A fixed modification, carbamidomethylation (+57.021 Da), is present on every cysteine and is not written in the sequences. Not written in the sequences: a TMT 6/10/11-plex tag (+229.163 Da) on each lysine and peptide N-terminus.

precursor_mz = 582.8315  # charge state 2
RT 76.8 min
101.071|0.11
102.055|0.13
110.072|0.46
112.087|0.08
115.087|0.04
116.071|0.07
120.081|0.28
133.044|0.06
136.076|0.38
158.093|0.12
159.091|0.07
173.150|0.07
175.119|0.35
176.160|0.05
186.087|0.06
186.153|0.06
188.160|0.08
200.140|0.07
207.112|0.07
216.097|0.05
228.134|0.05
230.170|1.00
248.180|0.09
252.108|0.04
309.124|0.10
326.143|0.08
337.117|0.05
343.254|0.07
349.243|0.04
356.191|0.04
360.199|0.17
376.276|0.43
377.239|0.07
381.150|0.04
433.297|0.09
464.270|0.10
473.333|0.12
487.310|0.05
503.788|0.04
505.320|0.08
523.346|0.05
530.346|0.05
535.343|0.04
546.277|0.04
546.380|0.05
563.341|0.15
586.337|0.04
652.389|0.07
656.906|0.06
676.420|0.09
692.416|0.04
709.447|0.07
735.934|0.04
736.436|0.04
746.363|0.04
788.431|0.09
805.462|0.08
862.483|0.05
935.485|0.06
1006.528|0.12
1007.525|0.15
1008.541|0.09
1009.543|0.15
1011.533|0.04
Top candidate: FSVLEGQR
Confidence: confident
Formula: C49[13C]4H86N13[15N]O15
Error: -1.5 ppm
Matched intensity: 42%
Bond coverage: 7 of 7
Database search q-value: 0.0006
Residues whose order the peaks leave open: none
Explained peaks:
101.071 Imm-Q
102.055 Imm-E
112.087 Imm-R-NH3
120.081 Imm-F
158.093 y1-NH3
175.119 y1
230.170 intact tag
349.243 a1
360.199 y3
377.239 b1
464.270 b2
535.343 a3
563.341 b3
676.420 b4
788.431 y7
805.462 b5
862.483 b6

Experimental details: Sample: Canis lupus familiaris. Conditions of this sample: material: cerebrospinal fluid. Protein cleavage by trypsin. MS instrument: Q Exactive Plus.